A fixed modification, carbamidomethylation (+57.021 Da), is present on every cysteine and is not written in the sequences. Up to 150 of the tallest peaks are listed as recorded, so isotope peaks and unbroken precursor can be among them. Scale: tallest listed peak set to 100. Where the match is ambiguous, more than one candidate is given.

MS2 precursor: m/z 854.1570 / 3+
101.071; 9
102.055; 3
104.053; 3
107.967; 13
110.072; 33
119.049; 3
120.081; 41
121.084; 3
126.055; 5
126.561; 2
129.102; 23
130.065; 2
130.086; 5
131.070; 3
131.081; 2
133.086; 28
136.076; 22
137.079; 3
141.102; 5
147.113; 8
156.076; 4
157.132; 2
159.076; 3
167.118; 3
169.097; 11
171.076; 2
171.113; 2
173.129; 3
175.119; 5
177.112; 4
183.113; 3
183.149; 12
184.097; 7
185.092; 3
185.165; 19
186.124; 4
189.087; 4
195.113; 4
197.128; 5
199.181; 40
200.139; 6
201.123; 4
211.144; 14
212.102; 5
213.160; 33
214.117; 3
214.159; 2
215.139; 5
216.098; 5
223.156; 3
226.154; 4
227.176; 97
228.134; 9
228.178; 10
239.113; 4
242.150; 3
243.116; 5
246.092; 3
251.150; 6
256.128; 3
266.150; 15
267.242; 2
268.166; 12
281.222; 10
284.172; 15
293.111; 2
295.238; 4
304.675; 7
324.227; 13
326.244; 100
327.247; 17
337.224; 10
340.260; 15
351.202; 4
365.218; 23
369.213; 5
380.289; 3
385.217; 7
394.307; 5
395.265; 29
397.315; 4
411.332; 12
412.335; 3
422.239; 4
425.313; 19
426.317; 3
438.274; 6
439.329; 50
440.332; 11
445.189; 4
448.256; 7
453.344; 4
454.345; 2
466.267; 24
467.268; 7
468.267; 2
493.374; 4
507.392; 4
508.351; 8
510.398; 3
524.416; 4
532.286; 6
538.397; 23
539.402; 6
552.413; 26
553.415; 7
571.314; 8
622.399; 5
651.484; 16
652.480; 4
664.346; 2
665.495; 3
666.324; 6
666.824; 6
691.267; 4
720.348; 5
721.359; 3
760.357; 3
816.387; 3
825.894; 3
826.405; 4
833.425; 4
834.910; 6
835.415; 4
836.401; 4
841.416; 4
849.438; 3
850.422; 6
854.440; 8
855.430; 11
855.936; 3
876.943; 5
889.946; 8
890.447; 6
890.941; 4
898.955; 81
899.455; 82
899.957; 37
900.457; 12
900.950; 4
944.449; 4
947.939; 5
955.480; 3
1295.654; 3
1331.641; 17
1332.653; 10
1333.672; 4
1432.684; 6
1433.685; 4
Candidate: LLVILVIPPAVTPGTDQLGMFTHK (near certain, 99%)
Modifications: none | Formula: C120H198N28O31S | Calculated monoisotopic mass: 2559.4499 Da | Error: -0.3 ppm | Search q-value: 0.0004 | Residues whose order the peaks leave open: P9-V11, P13-Q17, G19-M20
Assignments: immonium Q = 101.071, immonium M = 104.053, immonium H = 110.072, immonium F = 120.081, immonium F M+1 = 121.084, y(1)-H2O = 129.102, y(1)-NH3 = 130.086, int. GT-CO = 131.081, int. PA-CO = 141.102, y(1) = 147.113, int. GT = 159.076, int. PP-CO = 167.118, int. PA = 169.097, int. AV = 171.113, int. VT-CO = 173.129, int. VT-H2O = 183.113, int. IP-CO = 183.149, int. LV-CO = 185.165, int. PP = 195.113, a(2) = 199.181, int. VT = 201.123, int. IP = 211.144, int. LV = 213.160, b(2) = 227.176, b(2) M+1 = 228.178, int. TH = 239.113, int. QL = 242.150, int. TPG = 256.128, int. PPA = 266.150, int. PAV = 268.166, y(2) = 284.172, b(3) = 326.244, b(3) M+1 = 327.247, int. PPAV = 365.218, int. PAVT = 369.213, y(3) = 385.217, a(4) = 411.332, a(4) M+1 = 412.335, int. VILV = 425.313, int. VILV M+1 = 426.317, b(4) = 439.329, b(4) M+1 = 440.332, int. PPAVT = 466.267, int. PPAVT M+1 = 467.268, int. PPAVT M+2 = 468.267, a(5) = 524.416, y(4) = 532.286, b(5) = 552.413, b(5) M+1 = 553.415, b(6) = 651.484, y(12)^2+ = 666.324, y(12)^2+ M+1 = 666.824, y(6) = 720.348, y(7) = 833.425, y(16)-H2O^2+ = 841.416, y(16)^2+ = 850.422, y(17)-H2O^2+ = 889.946, y(17)-H2O^2+ M+1 = 890.447, y(17)-H2O^2+ M+2 = 890.941, y(17)^2+ = 898.955, y(17)^2+ M+1 = 899.455, y(17)^2+ M+2 = 899.957, y(17)^2+ M+3 = 900.457, y(12) = 1331.641, y(12) M+1 = 1332.653, y(13) = 1432.684, y(13) M+1 = 1433.685

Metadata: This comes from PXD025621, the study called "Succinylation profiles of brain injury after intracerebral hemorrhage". organism=Mus musculus. enzyme=trypsin. The instrument in this experiment was Q Exactive HF; ions were fragmented by HCD.